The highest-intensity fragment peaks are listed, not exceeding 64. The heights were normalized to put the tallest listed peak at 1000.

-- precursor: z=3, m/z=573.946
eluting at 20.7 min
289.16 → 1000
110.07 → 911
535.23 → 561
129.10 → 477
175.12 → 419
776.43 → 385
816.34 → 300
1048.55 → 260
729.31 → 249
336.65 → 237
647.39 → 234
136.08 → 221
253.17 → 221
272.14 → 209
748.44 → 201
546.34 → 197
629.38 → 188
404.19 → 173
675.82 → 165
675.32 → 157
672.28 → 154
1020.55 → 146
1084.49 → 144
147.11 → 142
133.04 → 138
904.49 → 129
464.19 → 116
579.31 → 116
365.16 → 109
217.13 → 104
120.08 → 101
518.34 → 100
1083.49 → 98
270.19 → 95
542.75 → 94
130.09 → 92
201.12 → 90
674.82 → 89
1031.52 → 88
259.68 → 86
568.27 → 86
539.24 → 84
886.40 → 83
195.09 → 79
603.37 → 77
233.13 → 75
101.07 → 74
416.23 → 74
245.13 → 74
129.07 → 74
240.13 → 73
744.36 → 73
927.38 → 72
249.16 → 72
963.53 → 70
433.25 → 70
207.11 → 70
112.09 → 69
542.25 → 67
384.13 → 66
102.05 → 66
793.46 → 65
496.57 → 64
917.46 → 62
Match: IRYLTEQSGHMDNR
How sure: 99%
Modified residues: none | Chemical formula: C71H114N24O24S | Calculated mass: 1718.8159 Da | Intensity explained: 71% | Backbone bonds with an ion: 12 of 13 | Observed mass: 1718.816 Da | Stretches of unproven order: I1-R2
Explained peaks:
| m/z | ion |
|---|---|
| 101.07 | immonium Q |
| 102.05 | immonium E |
| 110.07 | immonium H |
| 112.09 | immonium R-17 |
| 136.08 | immonium Y |
| 175.12 | y1 |
| 195.09 | internal-GH |
| 217.13 | b3^2 |
| 253.17 | b2-17 |
| 270.19 | b2 |
| 272.14 | y2-17 |
| 289.16 | y2 |
| 336.65 | y5^2 |
| 365.16 | y6^2 |
| 384.13 | internal-HMD |
| 404.19 | y3 |
| 416.23 | b3-17 |
| 433.25 | b3 |
| 464.19 | y8-17^2 |
| 518.34 | a4 |
| 535.23 | y4 |
| 546.34 | b4 |
| 568.27 | parent-17^3 |
| 629.38 | b5-18 |
| 647.39 | b5 |
| 672.28 | y5 |
| 729.31 | y6 |
| 748.44 | a6 |
| 776.43 | b6 |
| 816.34 | y7 |
| 904.49 | b7 |
| 927.38 | y8-17 |
| 1020.55 | a9 |
| 1031.52 | b9-17 |
| 1048.55 | b9 |

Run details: Sample details: run type: standard. Note that fragmentation was by HCD. Sample: chemically synthesised peptides.